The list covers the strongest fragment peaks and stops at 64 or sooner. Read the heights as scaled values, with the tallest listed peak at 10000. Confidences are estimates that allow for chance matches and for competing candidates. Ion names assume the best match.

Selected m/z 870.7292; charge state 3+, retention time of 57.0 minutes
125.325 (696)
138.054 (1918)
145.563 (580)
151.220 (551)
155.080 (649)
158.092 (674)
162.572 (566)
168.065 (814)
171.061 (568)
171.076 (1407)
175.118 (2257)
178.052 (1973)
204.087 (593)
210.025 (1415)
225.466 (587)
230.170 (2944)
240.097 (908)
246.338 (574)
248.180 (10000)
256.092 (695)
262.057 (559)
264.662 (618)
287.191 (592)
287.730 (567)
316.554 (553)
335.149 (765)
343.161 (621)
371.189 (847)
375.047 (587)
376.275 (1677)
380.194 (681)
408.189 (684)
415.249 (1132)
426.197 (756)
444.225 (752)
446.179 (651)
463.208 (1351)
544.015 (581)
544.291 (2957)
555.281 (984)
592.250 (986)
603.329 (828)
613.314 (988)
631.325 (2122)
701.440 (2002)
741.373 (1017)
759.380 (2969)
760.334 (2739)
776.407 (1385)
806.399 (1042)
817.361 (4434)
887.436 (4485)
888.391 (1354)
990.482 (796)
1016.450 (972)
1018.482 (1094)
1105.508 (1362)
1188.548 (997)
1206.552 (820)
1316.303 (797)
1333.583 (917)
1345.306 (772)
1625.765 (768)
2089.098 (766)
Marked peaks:
y1 +R 175.118
y2 +C[Carbamidomethyl] 335.149
y3 +Q 463.208
y4 +E 592.250
y6 +PA 760.334
y7 +G 817.361
y8 +A 888.391
y9 +Q 1016.450
y12 +TSE 1333.583
b1 +[TMT6plex]-G 287.191
b2 +Q 415.249
b3 +E 544.291
b4 +S 631.325
b5 +Q 759.380
b6 +Q 887.436
b7 +M 1018.482
b8 +S 1105.508
b9 +T 1206.552
y1-NH3 158.092
y3-NH3 446.179
b4-H2O 613.314
b5-H2O 741.373
b9-H2O 1188.548
a4 603.329
a7 990.482
internal-GP 155.080
internal-PAEQ 426.197
tag ion 230.170
Assignment: [TMT6plex]-GQESQQMSTATSEQAGPAEQC[Carbamidomethyl]R (very strong, 99%)
Calculated monoisotopic mass: 2609.1649 Da
Precursor mass error: +0.3 ppm
Explained intensity: 51%
Backbone bonds with an ion: 18 of 21
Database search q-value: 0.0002
Protein: Transcription regulator protein BACH1 (BACH1, O14867)
Position in protein: 695-716
Precursor neutral mass: 2609.166 Da
Residues the ladder does not order: T11-E13, P17-A18

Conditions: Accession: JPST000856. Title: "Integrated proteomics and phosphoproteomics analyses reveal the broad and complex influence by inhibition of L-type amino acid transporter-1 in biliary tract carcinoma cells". The material is from Homo sapiens. The sample: strain: KKU-213; material: biliary tract cancer cells; extract: whole proteome. enzyme=trypsin. Mass spectrometer used: Q Exactive.